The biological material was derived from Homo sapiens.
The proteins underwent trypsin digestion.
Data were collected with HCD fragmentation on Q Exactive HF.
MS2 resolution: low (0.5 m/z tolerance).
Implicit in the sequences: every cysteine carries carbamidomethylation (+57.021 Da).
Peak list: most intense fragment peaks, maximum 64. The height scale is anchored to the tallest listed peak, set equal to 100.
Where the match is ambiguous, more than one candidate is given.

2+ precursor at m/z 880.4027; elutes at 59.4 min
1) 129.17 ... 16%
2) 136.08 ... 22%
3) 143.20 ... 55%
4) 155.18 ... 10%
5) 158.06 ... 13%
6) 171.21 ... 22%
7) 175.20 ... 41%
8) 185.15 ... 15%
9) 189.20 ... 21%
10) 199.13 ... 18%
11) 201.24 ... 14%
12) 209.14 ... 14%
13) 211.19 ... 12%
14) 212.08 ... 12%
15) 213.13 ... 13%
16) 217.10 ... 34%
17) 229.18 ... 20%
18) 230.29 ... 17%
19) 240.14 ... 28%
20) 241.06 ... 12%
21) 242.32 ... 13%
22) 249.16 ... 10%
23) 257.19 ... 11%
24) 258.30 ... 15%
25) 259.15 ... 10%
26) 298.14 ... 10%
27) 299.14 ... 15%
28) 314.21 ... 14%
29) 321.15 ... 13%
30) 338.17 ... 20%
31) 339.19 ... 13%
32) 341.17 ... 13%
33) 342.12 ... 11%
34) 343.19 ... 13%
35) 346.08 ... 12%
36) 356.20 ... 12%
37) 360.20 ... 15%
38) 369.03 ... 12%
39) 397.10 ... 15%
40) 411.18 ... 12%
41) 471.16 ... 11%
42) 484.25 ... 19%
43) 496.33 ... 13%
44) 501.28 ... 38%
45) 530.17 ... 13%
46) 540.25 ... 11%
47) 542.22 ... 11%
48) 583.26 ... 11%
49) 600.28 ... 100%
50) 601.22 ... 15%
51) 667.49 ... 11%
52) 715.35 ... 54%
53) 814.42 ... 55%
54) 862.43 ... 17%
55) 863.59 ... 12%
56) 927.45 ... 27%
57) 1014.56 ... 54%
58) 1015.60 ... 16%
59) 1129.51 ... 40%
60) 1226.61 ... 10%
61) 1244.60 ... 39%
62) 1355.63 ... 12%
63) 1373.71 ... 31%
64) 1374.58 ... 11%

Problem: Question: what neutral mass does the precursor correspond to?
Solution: 1758.791 Da, calculated as (m/z − 1.00728) × 2.

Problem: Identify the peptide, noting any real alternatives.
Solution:
1) GLSEEDDSLVDVYYR - 99%

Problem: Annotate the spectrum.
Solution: 600.28 -> y4 | 814.42 -> y6 | 143.20 -> a2 | 715.35 -> y5 | 1014.56 -> y8 | 175.20 -> y1 | 1129.51 -> y9 | 1244.60 -> y10 | 501.28 -> y3 | 1373.71 -> y11 | 240.14 -> b3-H2O | 927.45 -> y7 | 136.08 -> Imm-Y | 171.21 -> b2 | 338.17 -> y2 | 484.25 -> y3-NH3 | 1015.60 -> y8 isotope | 258.30 -> b3 | 601.22 -> y4 isotope | 321.15 -> y2-NH3 | 158.06 -> y1-NH3 | 1355.63 -> y11-H2O | 583.26 -> y4-NH3 | 1374.58 -> y11 isotope | 1226.61 -> y10-H2O

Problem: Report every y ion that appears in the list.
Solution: y1, y2, y3, y4, y5, y6, y7, y8, y9, y10 and y11.

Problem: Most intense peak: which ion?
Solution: You are looking at y4 at m/z 600.28, which corresponds to the last 4 residues (VYYR), charge 1+.

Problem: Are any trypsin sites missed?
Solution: None present.

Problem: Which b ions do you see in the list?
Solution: b2 and b3.